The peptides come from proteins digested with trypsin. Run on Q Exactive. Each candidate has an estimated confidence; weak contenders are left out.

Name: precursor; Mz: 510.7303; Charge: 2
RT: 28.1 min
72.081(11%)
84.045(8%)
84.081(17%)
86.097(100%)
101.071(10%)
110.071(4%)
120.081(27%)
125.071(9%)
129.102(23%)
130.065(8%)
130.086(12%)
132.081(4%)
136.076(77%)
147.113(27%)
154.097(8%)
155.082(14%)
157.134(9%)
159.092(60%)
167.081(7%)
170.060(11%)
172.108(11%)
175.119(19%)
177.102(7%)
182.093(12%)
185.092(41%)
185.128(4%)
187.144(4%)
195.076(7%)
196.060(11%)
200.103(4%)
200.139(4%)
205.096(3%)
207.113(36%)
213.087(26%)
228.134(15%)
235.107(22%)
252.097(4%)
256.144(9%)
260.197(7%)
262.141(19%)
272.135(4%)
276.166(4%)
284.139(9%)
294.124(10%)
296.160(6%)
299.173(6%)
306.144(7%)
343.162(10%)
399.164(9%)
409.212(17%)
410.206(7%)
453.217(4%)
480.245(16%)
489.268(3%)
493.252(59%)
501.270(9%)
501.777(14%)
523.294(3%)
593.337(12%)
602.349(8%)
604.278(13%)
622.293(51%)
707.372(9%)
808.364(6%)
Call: DPWEGFNR - 99%
PTMs: none
Chemical formula: C46H61N13O14
Calculated mass: 1019.4461 Da
Precursor error: -0.0 ppm
Explained intensity: 32%
Bond coverage: 5 of 7
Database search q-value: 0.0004
Ion assignments: y1 (175.119) | y4 (493.252) | y5 (622.293) | y7(2+) (453.217) | b2 (213.087) | b3 (399.164) | y2-NH3 (272.135) | y5-H2O (604.278) | b2-H2O (195.076) | a2 (185.092) | imm(E-H2O) (84.045) | imm(F) (120.081) | imm(W) (159.092)